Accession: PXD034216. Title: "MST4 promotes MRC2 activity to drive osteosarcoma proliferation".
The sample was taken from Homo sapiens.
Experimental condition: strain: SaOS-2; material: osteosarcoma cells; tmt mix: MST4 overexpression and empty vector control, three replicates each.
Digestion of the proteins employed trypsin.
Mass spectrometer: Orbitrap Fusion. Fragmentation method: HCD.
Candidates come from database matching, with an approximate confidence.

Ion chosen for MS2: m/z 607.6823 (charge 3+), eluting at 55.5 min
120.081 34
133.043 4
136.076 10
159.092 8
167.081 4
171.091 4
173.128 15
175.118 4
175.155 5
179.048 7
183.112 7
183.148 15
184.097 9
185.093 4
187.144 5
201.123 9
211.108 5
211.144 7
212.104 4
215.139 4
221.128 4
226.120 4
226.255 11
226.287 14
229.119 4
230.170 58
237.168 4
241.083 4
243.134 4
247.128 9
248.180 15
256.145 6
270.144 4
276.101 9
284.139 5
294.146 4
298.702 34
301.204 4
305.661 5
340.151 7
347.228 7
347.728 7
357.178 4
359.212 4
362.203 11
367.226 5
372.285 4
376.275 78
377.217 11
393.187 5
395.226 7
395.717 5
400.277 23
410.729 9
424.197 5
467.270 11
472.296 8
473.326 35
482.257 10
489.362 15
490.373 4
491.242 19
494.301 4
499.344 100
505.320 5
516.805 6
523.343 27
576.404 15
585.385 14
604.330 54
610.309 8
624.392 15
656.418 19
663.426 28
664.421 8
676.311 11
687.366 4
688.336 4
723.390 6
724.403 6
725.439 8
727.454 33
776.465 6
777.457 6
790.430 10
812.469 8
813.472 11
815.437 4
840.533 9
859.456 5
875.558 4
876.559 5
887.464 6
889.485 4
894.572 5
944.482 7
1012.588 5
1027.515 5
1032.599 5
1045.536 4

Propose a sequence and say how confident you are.
(tmt)-C(cam)TLPWGTLSSLK(tmt) (confident, 99%)

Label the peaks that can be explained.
{"376.275": "y1", "230.170": "tag ion", "604.330": "b3", "663.426": "y4", "491.242": "b2", "489.362": "y2", "362.203": "a1", "159.092": "Imm-W", "944.482": "b6", "887.464": "b5", "1027.515": "b7-H2O", "1045.536": "b7", "133.043": "Imm-C(cam)"}

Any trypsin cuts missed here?
Zero.

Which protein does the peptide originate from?
Lysine-specific demethylase RSBN1L (RSBN1L, Q6PCB5), residues 495 to 506.